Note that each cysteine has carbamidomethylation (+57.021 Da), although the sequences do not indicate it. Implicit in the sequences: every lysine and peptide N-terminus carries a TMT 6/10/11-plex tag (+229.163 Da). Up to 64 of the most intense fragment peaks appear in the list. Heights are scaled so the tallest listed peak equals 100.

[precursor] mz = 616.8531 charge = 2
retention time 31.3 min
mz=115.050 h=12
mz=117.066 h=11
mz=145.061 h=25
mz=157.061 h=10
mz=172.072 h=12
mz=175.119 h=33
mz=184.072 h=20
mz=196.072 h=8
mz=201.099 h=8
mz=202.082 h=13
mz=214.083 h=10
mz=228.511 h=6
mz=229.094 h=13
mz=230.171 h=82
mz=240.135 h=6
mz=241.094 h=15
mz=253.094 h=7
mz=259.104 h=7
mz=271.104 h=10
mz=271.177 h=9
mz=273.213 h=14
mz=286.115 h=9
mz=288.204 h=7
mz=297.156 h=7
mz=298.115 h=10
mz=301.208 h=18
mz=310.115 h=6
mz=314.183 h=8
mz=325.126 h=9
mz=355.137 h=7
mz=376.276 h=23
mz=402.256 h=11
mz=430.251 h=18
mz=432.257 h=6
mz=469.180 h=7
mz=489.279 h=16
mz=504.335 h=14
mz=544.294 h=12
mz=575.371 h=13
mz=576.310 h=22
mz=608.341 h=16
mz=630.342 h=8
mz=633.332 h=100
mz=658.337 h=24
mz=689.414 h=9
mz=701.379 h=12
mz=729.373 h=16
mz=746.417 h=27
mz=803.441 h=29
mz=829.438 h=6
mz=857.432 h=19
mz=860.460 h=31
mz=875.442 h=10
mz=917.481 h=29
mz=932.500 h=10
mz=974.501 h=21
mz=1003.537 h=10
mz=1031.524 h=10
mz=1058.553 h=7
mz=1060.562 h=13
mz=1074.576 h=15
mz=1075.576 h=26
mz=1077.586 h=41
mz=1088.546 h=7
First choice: AENNAQK, 0.99
PTMs: only the fixed ones
Elemental formula: C46[13C]8H91N13[15N]2O17
Precursor mass error: -0.8 ppm
Explained intensity: 31%
Backbone bonds with an ion: 6 of 6
Species: Saccharomyces cerevisiae
Observed mass: 1231.692 Da
Order not fixed by the main ion series: none
Assigned peaks: 230.17 cleaved tag | 273.21 a1 | 301.21 b1 | 376.28 y1 | 402.26 a2 | 430.25 b2 | 504.34 y2 | 544.29 b3 | 575.37 y3 | 608.34 p-NH3(2+) | 630.34 a4 | 658.34 b4 | 689.41 y4 | 701.38 a5 | 729.37 b5 | 829.44 a6 | 857.43 b6 | 932.50 y6

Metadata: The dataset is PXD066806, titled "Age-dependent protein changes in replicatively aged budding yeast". Origin (species): Saccharomyces cerevisiae. Sample conditions: strain: BY4743 (diploid); material: isolated nuclei. The peptides result from digestion with trypsin. Measurements were performed with Q Exactive as the instrument.